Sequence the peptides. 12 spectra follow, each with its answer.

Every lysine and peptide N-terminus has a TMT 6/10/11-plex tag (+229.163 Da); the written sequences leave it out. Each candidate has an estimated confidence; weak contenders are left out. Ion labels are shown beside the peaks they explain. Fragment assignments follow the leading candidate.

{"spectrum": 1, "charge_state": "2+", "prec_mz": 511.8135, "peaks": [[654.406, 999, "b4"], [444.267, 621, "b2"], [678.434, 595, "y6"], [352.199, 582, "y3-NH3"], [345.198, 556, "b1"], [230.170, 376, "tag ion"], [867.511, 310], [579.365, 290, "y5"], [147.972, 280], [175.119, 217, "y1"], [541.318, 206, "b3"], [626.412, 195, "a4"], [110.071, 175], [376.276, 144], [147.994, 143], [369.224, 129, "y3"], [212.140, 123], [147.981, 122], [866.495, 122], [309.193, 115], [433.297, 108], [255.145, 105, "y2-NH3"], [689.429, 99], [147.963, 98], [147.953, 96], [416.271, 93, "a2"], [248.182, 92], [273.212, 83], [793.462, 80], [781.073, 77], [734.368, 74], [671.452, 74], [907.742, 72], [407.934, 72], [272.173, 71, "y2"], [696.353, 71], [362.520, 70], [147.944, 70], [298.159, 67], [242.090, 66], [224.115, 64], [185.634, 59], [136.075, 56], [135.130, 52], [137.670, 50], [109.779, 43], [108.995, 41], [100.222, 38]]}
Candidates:
- DVPLPPR | very high
PTMs: only the fixed ones
Calculated monoisotopic mass: 1021.6123 Da

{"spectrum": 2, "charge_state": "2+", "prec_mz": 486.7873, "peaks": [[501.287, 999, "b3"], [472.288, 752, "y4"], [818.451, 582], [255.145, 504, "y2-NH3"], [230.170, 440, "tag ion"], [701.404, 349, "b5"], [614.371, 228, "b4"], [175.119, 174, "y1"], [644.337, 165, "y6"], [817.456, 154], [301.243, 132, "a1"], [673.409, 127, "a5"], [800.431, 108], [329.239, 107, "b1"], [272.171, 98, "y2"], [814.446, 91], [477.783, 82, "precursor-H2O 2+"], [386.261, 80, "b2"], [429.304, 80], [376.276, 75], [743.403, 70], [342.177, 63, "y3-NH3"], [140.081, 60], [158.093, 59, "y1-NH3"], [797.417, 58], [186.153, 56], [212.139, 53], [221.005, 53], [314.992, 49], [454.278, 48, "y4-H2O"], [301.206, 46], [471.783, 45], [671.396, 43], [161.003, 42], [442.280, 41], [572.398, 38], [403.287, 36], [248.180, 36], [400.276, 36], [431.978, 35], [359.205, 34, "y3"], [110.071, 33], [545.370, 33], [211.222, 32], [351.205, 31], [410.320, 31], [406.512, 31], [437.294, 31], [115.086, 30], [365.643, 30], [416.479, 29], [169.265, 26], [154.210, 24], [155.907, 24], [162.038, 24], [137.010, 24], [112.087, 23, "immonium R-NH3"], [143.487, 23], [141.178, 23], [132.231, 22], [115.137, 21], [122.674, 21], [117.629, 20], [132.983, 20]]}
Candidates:
- VGDLSPR | very high
PTMs: only the fixed ones
Calculated monoisotopic mass: 971.5603 Da

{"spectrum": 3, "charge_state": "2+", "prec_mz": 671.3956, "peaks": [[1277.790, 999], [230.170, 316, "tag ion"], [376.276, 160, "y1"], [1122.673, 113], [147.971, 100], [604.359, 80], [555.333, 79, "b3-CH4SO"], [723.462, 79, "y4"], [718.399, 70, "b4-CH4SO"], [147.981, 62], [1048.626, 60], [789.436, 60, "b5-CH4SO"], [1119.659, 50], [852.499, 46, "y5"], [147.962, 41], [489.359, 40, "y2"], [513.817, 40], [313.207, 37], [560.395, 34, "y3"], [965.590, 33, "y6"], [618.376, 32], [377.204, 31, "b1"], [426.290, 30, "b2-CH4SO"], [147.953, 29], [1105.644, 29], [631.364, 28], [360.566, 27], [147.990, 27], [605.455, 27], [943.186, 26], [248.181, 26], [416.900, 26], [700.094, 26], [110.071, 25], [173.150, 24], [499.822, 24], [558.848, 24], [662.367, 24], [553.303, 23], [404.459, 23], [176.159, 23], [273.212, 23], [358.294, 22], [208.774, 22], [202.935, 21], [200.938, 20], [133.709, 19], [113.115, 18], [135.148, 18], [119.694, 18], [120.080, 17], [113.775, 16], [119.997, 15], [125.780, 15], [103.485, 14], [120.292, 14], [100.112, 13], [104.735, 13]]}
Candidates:
- M[Oxidation]LEYALK | high
PTMs: oxidation on M1
Calculated monoisotopic mass: 1340.7780 Da

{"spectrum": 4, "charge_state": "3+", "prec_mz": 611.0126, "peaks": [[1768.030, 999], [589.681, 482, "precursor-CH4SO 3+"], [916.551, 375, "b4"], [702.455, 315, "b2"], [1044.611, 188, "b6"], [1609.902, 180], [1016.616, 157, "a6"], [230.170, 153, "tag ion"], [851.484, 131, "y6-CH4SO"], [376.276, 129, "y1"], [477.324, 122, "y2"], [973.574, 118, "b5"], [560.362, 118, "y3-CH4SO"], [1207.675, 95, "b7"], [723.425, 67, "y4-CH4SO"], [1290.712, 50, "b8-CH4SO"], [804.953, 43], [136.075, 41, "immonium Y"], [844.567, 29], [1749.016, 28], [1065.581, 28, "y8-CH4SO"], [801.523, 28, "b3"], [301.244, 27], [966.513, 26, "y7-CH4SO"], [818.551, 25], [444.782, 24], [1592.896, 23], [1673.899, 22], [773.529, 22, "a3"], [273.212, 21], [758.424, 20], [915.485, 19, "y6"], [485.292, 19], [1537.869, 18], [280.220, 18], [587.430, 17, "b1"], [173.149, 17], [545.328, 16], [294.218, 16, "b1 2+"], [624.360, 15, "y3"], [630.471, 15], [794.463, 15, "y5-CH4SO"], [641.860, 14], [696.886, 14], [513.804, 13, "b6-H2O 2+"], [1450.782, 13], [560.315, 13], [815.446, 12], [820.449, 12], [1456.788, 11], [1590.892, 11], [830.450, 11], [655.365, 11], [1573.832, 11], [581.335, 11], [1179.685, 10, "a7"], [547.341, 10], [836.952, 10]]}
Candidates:
- KDVDGAYM[Oxidation]TK | very high
PTMs: oxidation on M8
Calculated monoisotopic mass: 1830.0166 Da

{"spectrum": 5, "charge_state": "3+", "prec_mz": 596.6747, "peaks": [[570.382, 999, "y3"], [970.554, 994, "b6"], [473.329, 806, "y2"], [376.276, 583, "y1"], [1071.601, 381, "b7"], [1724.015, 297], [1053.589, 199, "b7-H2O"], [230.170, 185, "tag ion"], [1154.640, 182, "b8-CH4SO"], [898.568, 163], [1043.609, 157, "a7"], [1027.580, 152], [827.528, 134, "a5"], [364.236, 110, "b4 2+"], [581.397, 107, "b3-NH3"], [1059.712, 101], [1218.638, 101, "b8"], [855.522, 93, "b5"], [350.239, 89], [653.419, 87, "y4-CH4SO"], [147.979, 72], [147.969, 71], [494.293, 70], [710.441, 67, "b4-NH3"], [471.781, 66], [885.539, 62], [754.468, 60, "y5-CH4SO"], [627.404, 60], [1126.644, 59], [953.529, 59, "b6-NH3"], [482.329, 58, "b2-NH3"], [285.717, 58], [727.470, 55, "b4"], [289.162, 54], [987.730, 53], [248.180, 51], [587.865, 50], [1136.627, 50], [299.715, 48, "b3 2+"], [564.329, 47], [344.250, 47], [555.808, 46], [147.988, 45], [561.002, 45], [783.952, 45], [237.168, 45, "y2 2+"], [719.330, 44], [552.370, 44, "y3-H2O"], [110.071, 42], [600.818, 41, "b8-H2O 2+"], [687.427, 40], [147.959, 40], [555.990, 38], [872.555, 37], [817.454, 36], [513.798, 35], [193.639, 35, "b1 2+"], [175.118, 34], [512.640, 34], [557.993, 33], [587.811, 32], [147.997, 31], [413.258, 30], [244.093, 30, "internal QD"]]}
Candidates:
- RIVEQDTM[Oxidation]PPK | very high
PTMs: oxidation on M8
Calculated monoisotopic mass: 1787.0017 Da

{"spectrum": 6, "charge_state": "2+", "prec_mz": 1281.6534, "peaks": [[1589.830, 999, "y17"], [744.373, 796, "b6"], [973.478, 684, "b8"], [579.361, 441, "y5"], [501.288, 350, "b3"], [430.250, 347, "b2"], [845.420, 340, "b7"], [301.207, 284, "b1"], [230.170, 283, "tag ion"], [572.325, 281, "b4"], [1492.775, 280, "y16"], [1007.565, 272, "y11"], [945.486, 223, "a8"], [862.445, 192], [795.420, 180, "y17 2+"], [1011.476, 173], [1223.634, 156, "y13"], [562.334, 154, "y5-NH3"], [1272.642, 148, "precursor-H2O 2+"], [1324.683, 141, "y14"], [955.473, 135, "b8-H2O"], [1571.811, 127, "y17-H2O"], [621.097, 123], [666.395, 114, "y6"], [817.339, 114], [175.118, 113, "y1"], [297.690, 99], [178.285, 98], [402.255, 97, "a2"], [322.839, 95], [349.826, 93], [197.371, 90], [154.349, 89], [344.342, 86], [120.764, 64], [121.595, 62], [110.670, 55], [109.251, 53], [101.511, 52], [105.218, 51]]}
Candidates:
- AEAAGDTQPPATSEGAAAASPPPLR | very high
PTMs: only the fixed ones
Calculated monoisotopic mass: 2561.2924 Da

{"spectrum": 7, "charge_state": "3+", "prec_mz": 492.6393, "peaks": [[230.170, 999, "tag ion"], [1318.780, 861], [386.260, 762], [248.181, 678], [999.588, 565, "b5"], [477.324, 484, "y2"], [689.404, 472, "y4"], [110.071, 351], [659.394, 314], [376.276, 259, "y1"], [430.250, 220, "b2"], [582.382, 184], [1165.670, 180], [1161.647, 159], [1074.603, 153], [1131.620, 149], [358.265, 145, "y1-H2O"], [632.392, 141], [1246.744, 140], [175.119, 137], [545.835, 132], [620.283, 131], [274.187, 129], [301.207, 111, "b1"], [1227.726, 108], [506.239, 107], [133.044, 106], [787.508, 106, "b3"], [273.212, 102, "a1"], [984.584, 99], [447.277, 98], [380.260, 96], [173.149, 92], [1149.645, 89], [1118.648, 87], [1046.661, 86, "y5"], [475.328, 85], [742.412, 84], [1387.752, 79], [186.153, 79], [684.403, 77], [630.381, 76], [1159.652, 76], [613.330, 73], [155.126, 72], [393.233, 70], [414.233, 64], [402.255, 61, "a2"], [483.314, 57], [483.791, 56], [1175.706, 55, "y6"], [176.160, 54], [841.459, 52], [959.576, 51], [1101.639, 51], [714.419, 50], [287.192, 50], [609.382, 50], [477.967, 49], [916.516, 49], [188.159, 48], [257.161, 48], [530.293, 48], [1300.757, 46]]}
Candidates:
- AEKPDTK | high
PTMs: only the fixed ones
Calculated monoisotopic mass: 1474.8964 Da

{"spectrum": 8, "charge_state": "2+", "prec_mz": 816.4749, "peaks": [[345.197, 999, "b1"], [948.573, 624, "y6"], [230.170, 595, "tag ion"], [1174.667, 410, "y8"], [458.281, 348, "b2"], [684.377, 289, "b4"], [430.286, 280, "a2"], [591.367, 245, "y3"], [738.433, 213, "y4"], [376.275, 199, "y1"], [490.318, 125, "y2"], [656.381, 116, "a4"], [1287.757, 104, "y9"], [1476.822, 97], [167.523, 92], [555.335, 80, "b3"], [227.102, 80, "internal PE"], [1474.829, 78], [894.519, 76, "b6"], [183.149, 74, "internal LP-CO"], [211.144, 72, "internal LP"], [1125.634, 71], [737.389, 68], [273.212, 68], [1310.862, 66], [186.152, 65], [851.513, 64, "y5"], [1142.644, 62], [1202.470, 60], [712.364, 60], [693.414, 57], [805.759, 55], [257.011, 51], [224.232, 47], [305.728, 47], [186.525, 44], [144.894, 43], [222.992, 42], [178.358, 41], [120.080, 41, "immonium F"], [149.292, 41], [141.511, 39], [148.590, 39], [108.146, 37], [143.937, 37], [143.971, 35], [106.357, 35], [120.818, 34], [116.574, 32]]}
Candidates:
- DLPEPLFTNK | very high
PTMs: only the fixed ones
Calculated monoisotopic mass: 1630.9336 Da

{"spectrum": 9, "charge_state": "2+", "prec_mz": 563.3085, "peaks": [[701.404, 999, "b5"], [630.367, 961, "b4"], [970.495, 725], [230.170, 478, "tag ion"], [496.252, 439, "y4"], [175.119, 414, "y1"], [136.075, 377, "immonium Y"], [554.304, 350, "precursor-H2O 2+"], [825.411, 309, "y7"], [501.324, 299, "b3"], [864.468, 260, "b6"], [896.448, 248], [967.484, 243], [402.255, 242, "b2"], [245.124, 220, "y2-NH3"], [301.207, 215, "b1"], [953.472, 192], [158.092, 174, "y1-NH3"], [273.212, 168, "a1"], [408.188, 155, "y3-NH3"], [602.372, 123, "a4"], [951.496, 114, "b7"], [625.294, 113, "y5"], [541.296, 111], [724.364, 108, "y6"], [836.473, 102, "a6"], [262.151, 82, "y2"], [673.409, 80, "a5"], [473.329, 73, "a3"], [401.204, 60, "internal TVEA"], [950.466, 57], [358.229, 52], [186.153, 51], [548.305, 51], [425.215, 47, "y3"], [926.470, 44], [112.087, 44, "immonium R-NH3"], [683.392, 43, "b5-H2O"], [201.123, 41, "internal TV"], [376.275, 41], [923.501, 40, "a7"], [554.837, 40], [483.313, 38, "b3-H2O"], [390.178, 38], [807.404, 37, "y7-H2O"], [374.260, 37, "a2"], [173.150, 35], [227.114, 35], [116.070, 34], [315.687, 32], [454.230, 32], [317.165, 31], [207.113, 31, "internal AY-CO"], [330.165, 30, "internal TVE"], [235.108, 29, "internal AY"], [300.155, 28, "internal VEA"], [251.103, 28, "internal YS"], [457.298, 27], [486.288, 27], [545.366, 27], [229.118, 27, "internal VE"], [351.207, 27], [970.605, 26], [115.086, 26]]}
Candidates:
- ATVEAYSR | very high
PTMs: only the fixed ones
Calculated monoisotopic mass: 1124.6029 Da

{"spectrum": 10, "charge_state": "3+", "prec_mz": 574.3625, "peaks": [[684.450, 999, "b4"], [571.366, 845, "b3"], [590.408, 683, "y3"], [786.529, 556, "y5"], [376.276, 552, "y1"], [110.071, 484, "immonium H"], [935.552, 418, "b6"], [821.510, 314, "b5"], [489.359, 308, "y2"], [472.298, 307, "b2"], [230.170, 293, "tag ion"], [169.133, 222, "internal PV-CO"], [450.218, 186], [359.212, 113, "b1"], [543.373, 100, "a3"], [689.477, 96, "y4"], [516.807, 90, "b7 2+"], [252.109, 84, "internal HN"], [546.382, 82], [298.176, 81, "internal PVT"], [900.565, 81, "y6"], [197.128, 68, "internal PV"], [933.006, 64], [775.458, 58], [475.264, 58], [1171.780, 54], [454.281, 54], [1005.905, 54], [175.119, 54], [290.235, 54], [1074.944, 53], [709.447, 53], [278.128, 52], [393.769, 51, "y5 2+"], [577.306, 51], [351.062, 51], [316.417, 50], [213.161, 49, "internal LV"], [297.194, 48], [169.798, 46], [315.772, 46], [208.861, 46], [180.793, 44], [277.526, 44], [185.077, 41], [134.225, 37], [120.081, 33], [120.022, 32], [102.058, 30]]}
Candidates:
- ELVLHNPVTLK | very high
PTMs: only the fixed ones
Calculated monoisotopic mass: 1720.0653 Da

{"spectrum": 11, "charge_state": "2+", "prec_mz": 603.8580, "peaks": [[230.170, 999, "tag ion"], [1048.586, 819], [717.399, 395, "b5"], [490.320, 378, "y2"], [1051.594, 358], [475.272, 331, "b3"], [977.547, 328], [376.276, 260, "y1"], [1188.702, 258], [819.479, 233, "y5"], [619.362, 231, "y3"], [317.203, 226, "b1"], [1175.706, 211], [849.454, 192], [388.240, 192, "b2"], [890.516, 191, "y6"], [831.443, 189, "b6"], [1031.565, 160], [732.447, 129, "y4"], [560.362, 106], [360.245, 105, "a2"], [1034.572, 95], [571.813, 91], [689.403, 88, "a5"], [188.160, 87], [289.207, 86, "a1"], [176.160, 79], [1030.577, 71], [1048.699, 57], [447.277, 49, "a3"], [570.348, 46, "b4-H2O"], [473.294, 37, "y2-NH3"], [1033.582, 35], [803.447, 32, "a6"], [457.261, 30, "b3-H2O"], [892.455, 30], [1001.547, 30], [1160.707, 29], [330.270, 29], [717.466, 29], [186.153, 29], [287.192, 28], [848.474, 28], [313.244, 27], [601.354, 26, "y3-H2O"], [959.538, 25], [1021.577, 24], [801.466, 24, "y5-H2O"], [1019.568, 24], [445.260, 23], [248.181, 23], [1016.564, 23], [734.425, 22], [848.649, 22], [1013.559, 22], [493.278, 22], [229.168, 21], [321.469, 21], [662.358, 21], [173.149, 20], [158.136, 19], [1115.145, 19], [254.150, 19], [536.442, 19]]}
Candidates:
- SASLENK | very high
PTMs: only the fixed ones
Calculated monoisotopic mass: 1205.7021 Da

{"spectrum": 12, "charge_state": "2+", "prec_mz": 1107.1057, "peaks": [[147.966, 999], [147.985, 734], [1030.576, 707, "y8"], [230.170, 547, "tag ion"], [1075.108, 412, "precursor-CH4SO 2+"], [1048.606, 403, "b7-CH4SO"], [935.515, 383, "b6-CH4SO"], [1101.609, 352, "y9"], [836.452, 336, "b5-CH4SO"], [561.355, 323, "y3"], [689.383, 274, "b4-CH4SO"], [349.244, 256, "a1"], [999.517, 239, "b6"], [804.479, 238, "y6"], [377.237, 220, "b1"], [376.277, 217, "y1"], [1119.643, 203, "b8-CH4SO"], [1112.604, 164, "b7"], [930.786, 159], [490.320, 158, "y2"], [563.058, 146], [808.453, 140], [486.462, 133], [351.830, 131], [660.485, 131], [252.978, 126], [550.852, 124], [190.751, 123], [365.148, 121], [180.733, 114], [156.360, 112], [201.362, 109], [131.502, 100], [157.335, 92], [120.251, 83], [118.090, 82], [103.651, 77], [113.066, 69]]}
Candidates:
- FM[Oxidation]QTFVLAPEGSVANK | very high
PTMs: oxidation on M2
Calculated monoisotopic mass: 2212.1968 Da

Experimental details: Material from Canis lupus familiaris was analysed. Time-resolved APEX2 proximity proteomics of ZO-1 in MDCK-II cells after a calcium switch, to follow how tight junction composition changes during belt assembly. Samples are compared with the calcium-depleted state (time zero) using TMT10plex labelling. The sample was digested using trypsin. What were the spectra measured on? Orbitrap Fusion Lumos.